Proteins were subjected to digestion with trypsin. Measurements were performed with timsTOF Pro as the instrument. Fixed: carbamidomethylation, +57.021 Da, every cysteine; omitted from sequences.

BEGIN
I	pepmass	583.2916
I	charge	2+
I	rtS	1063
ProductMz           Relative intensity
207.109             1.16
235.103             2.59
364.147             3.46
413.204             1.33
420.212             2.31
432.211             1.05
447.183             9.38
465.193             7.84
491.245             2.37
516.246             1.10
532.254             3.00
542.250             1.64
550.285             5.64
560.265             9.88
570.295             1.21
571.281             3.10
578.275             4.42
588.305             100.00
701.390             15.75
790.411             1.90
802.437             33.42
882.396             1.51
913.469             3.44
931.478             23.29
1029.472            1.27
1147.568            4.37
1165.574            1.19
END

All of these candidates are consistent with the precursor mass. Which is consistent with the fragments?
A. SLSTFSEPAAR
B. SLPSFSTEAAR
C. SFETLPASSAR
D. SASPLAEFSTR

(C)
For the b and y ions, the match counts are 0 for A, 0 for B, 8 for C and 0 for D.

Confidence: almost certain, 99%
Fragment annotation:
a2: 207.109
b2: 235.103
b3: 364.147
y4: 420.212
b4-H2O: 447.183
b4: 465.193
y5: 491.245
a5: 550.285
b5-H2O: 560.265
y6-H2O: 570.295
y6-NH3: 571.281
b5: 578.275
y6: 588.305
y7: 701.390
y8: 802.437
y9-H2O: 913.469
y9: 931.478
parent: 1165.574